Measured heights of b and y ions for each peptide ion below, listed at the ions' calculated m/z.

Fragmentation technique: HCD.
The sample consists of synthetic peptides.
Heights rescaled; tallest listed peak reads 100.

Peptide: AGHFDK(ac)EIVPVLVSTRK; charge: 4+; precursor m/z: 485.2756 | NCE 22
295.685: 2 <y5++>
300.527: 5 <y8+++>
333.550: 3 <y9+++>
349.666: 14 <b6++>
352.227: 3 <y6++>
371.245: 2 <y10+++>
414.188: 29 <b7++>
450.287: 100 <y8++>
470.730: 14 <b8++>
470.961: 4 <y12+++>
491.294: 10 <y4>
499.821: 53 <y9++>
520.264: 7 <b9++>
528.220: 4 <b5>
556.364: 46 <y10++>
558.326: 1 <y14+++>
568.790: 3 <b10++>
590.362: 8 <y5>
618.325: 4 <b11++>
620.885: 23 <y11++>
623.019: 2 <y16+++>
698.326: 8 <b6>
703.446: 7 <y6>
827.368: 19 <b7>
899.567: 5 <y8>
940.452: 12 <b8>
1039.521: 3 <b9>

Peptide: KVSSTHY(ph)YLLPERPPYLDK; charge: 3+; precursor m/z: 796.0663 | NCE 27
147.113: 29 <y1>
262.140: 31 <y2>
523.721: 55 <b8++>
557.798: 63 <y9++>
580.263: 62 <b9++>
636.805: 46 <b10++>
732.393: 23 <y6>
827.903: 20 <b13++>
942.458: 33 <y14++>
992.982: 17 <y15++>
1006.487: 16 <b16++>
1036.498: 21 <y16++>
1063.030: 45 <b17++>
1080.014: 93 <y17++>
1114.589: 100 <y9>
1120.543: 66 <b18++>
1129.548: 31 <y18++>
1159.518: 20 <b9>
1272.602: 31 <b10>

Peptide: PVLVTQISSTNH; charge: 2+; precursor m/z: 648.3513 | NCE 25
156.077: 13 <y1>
197.128: 69 <b2>
270.120: 9 <y2>
310.213: 75 <b3>
409.281: 44 <b4>
458.199: 20 <y4>
510.329: 15 <b5>
545.231: 45 <y5>
550.291: 9 <y10++>
638.387: 16 <b6>
658.315: 30 <y6>
751.471: 15 <b7>
786.374: 24 <y7>
887.422: 100 <y8>
986.490: 51 <y9>
1099.574: 67 <y10>
1198.643: 8 <y11>

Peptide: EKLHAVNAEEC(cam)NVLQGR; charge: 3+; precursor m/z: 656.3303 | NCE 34
175.119: 14 <y1>
232.140: 26 <y2>
258.145: 5 <b2>
360.199: 40 <y3>
371.229: 4 <b3>
396.722: 2 <b7++>
432.240: 5 <b8++>
473.283: 100 <y4>
496.762: 8 <b9++>
508.288: 8 <b4>
572.352: 35 <y5>
579.325: 8 <b5>
641.298: 2 <b11++>
678.393: 11 <b6>
686.394: 46 <y6>
698.320: 4 <b12++>
792.436: 8 <b7>
846.425: 48 <y7>
863.473: 12 <b8>
975.468: 33 <y8>
992.516: 10 <b9>
1104.510: 12 <y9>
1121.559: 12 <b10>
1175.547: 2 <y10>
1289.590: 1 <y11>

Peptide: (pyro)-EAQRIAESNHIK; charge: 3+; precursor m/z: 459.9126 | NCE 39
147.113: 10 <y1>
183.076: 12 <b2>
199.132: 1 <y3++>
234.122: 37 <b4++>
260.197: 9 <y2>
299.669: 2 <y5++>
311.135: 27 <b3>
390.704: 2 <b7++>
397.256: 10 <y3>
467.236: 100 <b4>
511.299: 3 <y4>
534.301: 1 <y9++>
580.320: 15 <b5>
598.331: 9 <y5>
651.357: 8 <b6>
727.373: 6 <y6>
780.400: 4 <b7>
798.410: 3 <y7>
981.475: 3 <b9>

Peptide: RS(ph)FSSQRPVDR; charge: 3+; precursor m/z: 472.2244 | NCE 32
175.119: 86 <y1>
243.637: 15 <y4++>
290.146: 6 <y2>
321.688: 4 <y5++>
324.107: 11 <b2>
385.717: 5 <y6++>
389.214: 7 <y3>
429.233: 12 <y7++>
465.203: 9 <b7++>
472.749: 18 <y8++>
486.267: 100 <y4>
546.283: 44 <y9++>
558.207: 4 <b4>
563.264: 13 <b9++>
620.777: 21 <b10++>

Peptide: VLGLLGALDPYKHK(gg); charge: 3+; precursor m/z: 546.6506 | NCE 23
213.160: 19 <b2>
270.181: 4 <b3>
383.265: 5 <b4>
393.716: 5 <y5++>
496.349: 4 <b5>
543.291: 2 <y8++>
571.801: 23 <y9++>
628.343: 24 <y10++>
684.885: 4 <y11++>
713.396: 100 <y12++>
769.938: 18 <y13++>
786.426: 5 <y5>
901.453: 2 <y6>
1014.537: 1 <y7>
1142.595: 2 <y9>

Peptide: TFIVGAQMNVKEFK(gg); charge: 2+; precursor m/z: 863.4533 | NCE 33
249.123: 100 <b2>
261.156: 24 <y1>
362.207: 48 <b3>
408.224: 16 <y2>
589.334: 5 <b6>
665.362: 31 <y4>
764.430: 10 <y5>
878.473: 19 <y6>
1009.514: 21 <y7>
1137.572: 7 <y8>
1208.609: 12 <y9>
1265.631: 46 <y10>
1364.699: 20 <y11>

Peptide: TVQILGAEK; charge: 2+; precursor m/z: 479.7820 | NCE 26
147.113: 12 <y1>
201.123: 30 <b2>
259.153: 2 <y5++>
276.155: 3 <y2>
329.182: 13 <b3>
347.193: 1 <y3>
379.724: 8 <y7++>
404.214: 17 <y4>
429.258: 3 <y8++>
442.266: 5 <b4>
517.298: 21 <y5>
630.382: 30 <y6>
758.441: 100 <y7>
812.451: 1 <b8>
857.509: 3 <y8>

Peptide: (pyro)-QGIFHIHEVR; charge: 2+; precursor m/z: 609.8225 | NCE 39
169.061: 1 <b2>
175.119: 38 <y1>
274.187: 72 <y2>
282.145: 3 <b3>
327.190: 2 <y5++>
395.720: 24 <y6++>
403.230: 20 <y3>
408.711: 3 <b7++>
429.213: 1 <b4>
469.254: 7 <y7++>
473.233: 2 <b8++>
540.289: 100 <y4>
566.272: 51 <b5>
653.373: 81 <y5>
679.356: 11 <b6>
790.432: 34 <y6>
816.415: 6 <b7>
937.500: 8 <y7>
945.458: 5 <b8>
1044.526: 1 <b9>

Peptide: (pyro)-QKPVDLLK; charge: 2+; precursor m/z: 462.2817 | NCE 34
147.113: 37 <y1>
240.134: 100 <b2>
260.197: 17 <y2>
337.187: 5 <b3>
342.718: 43 <y6++>
373.281: 16 <y3>
436.255: 5 <b4>
488.308: 19 <y4>
551.282: 6 <b5>
587.376: 11 <y5>
664.366: 6 <b6>
684.429: 65 <y6>
777.451: 1 <b7>

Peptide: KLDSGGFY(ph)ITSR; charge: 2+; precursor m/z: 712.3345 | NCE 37
175.119: 32 <y1>
242.186: 19 <b2>
262.151: 19 <y2>
357.213: 21 <b3>
363.199: 25 <y3>
444.245: 5 <b4>
476.283: 17 <y4>
490.716: 2 <y8++>
501.267: 2 <b5>
534.232: 2 <y9++>
705.357: 3 <b7>
719.312: 24 <y5>
866.381: 17 <y6>
923.402: 43 <y7>
948.386: 8 <b8>
980.424: 62 <y8>
1061.470: 3 <b9>
1067.456: 100 <y9>
1182.483: 89 <y10>
1295.567: 43 <y11>

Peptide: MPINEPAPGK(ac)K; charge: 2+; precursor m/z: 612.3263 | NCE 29
147.113: 69 <y1>
229.101: 6 <b2>
317.218: 25 <y2>
342.185: 31 <b3>
374.240: 7 <y3>
471.293: 62 <y4>
546.806: 93 <y10++>
585.270: 28 <b5>
639.382: 100 <y6>
753.360: 8 <b7>
768.425: 7 <y7>
882.468: 51 <y8>
907.434: 19 <b9>
995.552: 26 <y9>
1077.540: 26 <b10>
1092.605: 9 <y10>